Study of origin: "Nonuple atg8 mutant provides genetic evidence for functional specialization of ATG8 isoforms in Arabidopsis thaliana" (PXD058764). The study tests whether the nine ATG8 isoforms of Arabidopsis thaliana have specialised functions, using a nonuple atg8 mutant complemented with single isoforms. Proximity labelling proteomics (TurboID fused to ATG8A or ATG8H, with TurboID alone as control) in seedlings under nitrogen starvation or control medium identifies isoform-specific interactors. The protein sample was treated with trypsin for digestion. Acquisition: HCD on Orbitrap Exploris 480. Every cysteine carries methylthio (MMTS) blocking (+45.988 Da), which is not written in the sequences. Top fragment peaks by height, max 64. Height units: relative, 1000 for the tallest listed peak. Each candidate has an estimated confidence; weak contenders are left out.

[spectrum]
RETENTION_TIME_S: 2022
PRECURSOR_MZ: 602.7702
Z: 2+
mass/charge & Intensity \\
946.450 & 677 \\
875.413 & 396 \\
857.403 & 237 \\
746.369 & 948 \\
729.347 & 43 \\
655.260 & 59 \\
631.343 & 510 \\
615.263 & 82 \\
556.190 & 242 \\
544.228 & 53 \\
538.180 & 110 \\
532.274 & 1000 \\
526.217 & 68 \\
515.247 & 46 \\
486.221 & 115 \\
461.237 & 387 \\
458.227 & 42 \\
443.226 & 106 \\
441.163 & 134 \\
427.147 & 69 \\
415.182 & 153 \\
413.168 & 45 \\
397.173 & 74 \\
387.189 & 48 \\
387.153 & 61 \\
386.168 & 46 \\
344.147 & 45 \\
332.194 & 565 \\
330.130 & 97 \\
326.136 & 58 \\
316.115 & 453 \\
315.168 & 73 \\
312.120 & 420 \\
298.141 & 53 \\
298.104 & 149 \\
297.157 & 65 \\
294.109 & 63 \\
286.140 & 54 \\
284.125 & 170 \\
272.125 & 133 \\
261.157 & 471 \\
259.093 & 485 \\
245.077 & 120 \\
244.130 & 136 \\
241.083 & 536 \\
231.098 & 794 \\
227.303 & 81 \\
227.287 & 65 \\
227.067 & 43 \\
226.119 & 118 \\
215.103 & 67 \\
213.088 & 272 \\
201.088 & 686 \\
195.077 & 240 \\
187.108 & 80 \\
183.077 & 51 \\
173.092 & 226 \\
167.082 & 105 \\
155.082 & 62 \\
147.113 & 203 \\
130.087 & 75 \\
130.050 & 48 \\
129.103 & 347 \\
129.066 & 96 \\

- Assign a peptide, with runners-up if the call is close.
  EEAEDVAEANK (prob. 0.99)

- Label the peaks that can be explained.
  129.103 is y1-H2O, 130.087 is y1-NH3, 147.113 is y1, 173.092 is EA-CO internal, 183.077 is EA-H2O internal, 187.108 is DV-CO internal, 201.088 is EA internal, 215.103 is DV internal, 227.067 is ED-H2O internal, 231.098 is a2, 241.083 is b2-H2O, 244.130 is y2-NH3, 245.077 is ED internal, 259.093 is b2, 261.157 is y2, 272.125 is AEA internal, 286.140 is DVA internal, 298.104 is AED-H2O internal, 312.120 is b3-H2O, 315.168 is y3-NH3, 316.115 is AED internal, 326.136 is EDV-H2O internal, 330.130 is b3, 332.194 is y3, 344.147 is EDV internal, 386.168 is AEAN internal, 415.182 is AEDV internal, 441.163 is b4-H2O, 443.226 is y4-H2O, 461.237 is y4, 515.247 is y5-NH3, 532.274 is y5, 556.190 is b5-H2O, 631.343 is y6, 655.260 is b6-H2O, 729.347 is y7-NH3, 746.369 is y7, 857.403 is y8-H2O, 875.413 is y8, 946.450 is y9

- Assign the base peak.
  Peak at m/z 532.274, assigned y5: the last 5 residues (AEANK), charge 1+.

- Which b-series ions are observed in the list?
  b2 and b3.